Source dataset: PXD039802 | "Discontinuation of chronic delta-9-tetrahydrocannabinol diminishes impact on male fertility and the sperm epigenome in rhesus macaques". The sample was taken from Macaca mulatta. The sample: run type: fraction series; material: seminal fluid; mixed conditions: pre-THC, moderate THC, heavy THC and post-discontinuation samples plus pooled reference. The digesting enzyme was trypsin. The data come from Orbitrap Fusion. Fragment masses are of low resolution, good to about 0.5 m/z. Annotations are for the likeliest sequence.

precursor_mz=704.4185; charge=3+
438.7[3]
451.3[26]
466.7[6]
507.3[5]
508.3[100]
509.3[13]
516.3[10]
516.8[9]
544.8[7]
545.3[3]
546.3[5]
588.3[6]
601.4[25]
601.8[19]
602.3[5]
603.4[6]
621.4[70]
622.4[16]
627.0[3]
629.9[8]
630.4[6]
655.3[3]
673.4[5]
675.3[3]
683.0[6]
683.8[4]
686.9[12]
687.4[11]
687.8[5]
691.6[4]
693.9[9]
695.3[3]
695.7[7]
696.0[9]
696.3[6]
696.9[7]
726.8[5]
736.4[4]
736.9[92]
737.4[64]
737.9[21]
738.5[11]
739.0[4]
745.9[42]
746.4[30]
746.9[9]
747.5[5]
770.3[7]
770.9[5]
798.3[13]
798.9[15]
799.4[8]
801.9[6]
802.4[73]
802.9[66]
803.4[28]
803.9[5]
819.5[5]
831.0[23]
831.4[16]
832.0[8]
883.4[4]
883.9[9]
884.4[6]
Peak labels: y1 451.3; y2 508.3; y2 isotope 509.3; y3 621.4; y3 isotope 622.4; b11-H2O²⁺ or y11-H2O²⁺ 687.4; b12-H2O²⁺ 736.9; b12²⁺ 745.9; b13²⁺ 802.4; b5 819.5; b14²⁺ 831.0
Call: (+304.21)-VGQMVLSGVDTVLGK(+304.21) (prob. 90%)
PTMs: a TMTpro tag on the N-terminus and a TMTpro tag on K15; Theoretical neutral mass: 2110.2317 Da; Precursor mass error: +0.9 ppm; Share of listed intensity explained: 46%; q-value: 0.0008; Order not fixed by the main ion series: V1-V5, L6-V12